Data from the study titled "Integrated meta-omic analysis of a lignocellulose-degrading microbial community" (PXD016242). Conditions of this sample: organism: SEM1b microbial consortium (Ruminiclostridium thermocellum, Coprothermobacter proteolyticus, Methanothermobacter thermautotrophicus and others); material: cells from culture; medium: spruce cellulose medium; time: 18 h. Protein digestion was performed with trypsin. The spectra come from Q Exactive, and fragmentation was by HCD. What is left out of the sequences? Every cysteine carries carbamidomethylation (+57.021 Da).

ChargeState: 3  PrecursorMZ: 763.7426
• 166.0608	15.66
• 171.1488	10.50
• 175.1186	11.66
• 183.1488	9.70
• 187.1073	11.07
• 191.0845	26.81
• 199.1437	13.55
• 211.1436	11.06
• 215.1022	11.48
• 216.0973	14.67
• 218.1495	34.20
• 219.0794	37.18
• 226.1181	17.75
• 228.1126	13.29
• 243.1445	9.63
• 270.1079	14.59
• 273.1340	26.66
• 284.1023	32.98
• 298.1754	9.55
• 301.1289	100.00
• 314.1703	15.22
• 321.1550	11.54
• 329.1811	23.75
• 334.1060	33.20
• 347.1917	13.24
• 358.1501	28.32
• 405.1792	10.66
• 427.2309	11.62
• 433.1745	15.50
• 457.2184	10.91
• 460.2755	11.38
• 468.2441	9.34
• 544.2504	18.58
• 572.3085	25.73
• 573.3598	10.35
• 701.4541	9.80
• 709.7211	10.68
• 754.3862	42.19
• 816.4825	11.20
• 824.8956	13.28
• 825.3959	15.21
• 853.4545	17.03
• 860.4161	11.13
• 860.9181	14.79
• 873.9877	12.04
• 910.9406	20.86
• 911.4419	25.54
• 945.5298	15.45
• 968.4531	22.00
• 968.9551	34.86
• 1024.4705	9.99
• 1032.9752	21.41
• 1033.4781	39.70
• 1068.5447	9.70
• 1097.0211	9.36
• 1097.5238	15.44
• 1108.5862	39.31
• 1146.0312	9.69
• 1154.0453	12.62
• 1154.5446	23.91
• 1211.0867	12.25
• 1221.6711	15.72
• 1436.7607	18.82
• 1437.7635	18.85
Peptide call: YHGVSPIVSQLYEDKLIEAK (0.99)
Modifications: none
Monoisotopic mass: 2288.2052 Da
Precursor mass error: +0.3 ppm
Intensity explained: 43%
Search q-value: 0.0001
From protein: Tryptophan synthase beta chain (trpB, A3DER4)
Organism: Acetivibrio thermocellus
Neutral mass: 2288.206 Da
Order taken from the database: Y1-H2, S9-Q10, A19-K20
What each peak is:
• 166.0608	15.66 "?"
• 171.1488	10.50 "?"
• 175.1186	11.66 "?"
• 183.1488	9.70 "?"
• 187.1073	11.07 "?"
• 191.0845	26.81 "?"
• 199.1437	13.55 "?"
• 211.1436	11.06 "?"
• 215.1022	11.48 "?"
• 216.0973	14.67 "?"
• 218.1495	34.20 "y2"
• 219.0794	37.18 "?"
• 226.1181	17.75 "?"
• 228.1126	13.29 "?"
• 243.1445	9.63 "?"
• 270.1079	14.59 "?"
• 273.1340	26.66 "a2"
• 284.1023	32.98 "?"
• 298.1754	9.55 "SPI internal"
• 301.1289	100.00 "b2"
• 314.1703	15.22 "IEA internal"
• 321.1550	11.54 "b6++"
• 329.1811	23.75 "y3-H2O"
• 334.1060	33.20 "?"
• 347.1917	13.24 "y3"
• 358.1501	28.32 "b3"
• 405.1792	10.66 "?"
• 427.2309	11.62 "b8++"
• 433.1745	15.50 "?"
• 457.2184	10.91 "b4"
• 460.2755	11.38 "y4"
• 468.2441	9.34 "?"
• 544.2504	18.58 "b5"
• 572.3085	25.73 "?"
• 573.3598	10.35 "y5"
• 701.4541	9.80 "y6"
• 709.7211	10.68 "?"
• 754.3862	42.19 "b7"
• 816.4825	11.20 "y7"
• 824.8956	13.28 "?"
• 825.3959	15.21 "?"
• 853.4545	17.03 "b8"
• 860.4161	11.13 "?"
• 860.9181	14.79 "?"
• 873.9877	12.04 "?"
• 910.9406	20.86 "?"
• 911.4419	25.54 "?"
• 945.5298	15.45 "y8"
• 968.4531	22.00 "?"
• 968.9551	34.86 "?"
• 1024.4705	9.99 "?"
• 1032.9752	21.41 "?"
• 1033.4781	39.70 "?"
• 1068.5447	9.70 "b10"
• 1097.0211	9.36 "?"
• 1097.5238	15.44 "?"
• 1108.5862	39.31 "y9"
• 1146.0312	9.69 "?"
• 1154.0453	12.62 "?"
• 1154.5446	23.91 "?"
• 1211.0867	12.25 "?"
• 1221.6711	15.72 "y10"
• 1436.7607	18.82 "y12"
• 1437.7635	18.85 "y12 isotope"